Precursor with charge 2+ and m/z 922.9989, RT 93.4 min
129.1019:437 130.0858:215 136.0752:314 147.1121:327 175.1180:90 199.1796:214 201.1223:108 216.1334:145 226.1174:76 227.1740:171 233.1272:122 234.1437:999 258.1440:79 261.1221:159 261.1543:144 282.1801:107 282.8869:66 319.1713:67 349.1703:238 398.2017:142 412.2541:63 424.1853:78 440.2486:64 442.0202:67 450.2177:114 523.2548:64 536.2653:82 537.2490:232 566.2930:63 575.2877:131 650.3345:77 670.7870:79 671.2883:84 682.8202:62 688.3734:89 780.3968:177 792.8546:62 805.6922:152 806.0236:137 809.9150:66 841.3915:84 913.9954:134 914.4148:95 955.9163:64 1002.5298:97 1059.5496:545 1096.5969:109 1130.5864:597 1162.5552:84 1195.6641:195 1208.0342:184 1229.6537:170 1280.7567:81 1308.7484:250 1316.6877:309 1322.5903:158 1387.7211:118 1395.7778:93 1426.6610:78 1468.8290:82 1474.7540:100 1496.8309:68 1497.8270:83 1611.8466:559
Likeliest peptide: LSVASASVAGGGSLLGGAASGR
How sure: almost certain
Modified residues: none
Mass error: +4.4 ppm
Bond coverage: 12 of 21
Source protein: Vacuolar protein sorting-associated protein 51 homolog (VPS51, A0A671U452)
Location: 469-490
Organism: Sparus aurata
Observed mass: 1843.983 Da
Order not fixed by the main ion series: L1-S2, V3-A4, G11-L14, G16-A19, S20-G21
Peak identities: y1 (175.1180) | b2 (201.1223) | internal SVA (258.1440) | b3-18 (282.1801) | y3 (319.1713) | b5-18 (440.2486) | y7 (575.2877) | y16-17^2 (650.3345) | y8 (688.3734) | y12 (1002.5298) | y13 (1059.5496) | y14 (1130.5864) | y15 (1229.6537) | y16 (1316.6877) | y17 (1387.7211) | y18 (1474.7540)

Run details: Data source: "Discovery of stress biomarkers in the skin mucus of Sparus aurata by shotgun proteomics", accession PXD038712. Species: Sparus aurata. Experimental condition: material: skin mucus; treatment: hypoxia. Protease used: trypsin. Data were collected on Q Exactive.